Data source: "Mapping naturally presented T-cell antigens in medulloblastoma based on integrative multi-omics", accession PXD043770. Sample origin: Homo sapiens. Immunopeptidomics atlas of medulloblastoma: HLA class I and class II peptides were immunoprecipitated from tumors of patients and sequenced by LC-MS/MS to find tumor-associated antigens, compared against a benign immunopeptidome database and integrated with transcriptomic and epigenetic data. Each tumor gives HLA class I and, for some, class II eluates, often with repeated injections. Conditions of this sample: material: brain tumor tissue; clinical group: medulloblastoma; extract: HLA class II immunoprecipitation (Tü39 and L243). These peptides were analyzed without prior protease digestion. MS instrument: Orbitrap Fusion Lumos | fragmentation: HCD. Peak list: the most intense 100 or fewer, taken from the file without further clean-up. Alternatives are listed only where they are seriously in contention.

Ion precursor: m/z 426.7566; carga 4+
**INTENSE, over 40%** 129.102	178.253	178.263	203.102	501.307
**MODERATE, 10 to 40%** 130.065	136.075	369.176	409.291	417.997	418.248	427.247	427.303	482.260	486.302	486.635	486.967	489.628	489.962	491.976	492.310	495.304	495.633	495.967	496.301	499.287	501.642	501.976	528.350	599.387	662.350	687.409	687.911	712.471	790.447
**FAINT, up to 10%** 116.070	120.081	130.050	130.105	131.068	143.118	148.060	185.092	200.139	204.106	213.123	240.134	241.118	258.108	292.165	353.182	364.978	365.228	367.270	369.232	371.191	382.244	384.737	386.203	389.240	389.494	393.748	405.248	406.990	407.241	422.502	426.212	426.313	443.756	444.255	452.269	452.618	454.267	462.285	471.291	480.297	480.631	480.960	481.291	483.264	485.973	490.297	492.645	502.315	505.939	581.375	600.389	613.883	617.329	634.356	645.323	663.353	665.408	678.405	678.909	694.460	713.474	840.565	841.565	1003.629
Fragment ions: 203.102 [y2], 501.307 [b13+++], 501.642 [b13+++ 13C], 136.075 [imm(Y)], 427.303 [KKGL internal], 482.260 [b4-NH3], 499.287 [b4], 662.350 [b5], 369.176 [b3-NH3], 501.976 [b13+++ 13C2], 790.447 [b6], 185.092 [y2-H2O], 240.134 [b2-H2O], 386.203 [b3], 645.323 [b5-NH3], 634.356 [a5], 471.291 [a4], 452.269 [b7++], 663.353 [b5 13C], 371.191 [EQI internal], 502.315 [b13+++ 13C3], 443.756 [b7-NH3++], 204.106 [y2 13C], 444.255 [b7-NH3++ 13C], 241.118 [b2-NH3], 483.264 [b4-NH3 13C], 353.182 [EQI-H2O internal], 405.248 [IYK internal], 422.502 [p-NH3++++]
Candidates:
- KEQIYKLAKKGLTPS - 99%
Chemical formula: C78H134N20O22 | Precursor mass error: -0.5 ppm | Matched intensity: 31% | Bond coverage: 6 of 14 | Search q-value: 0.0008 | Protein match: Small ribosomal subunit protein uS15 (RPS13, P62277) | Position in protein: 34-48 | Organism: Homo sapiens | Residues the ladder does not order: K1-Q3, A8-T13, P14-S15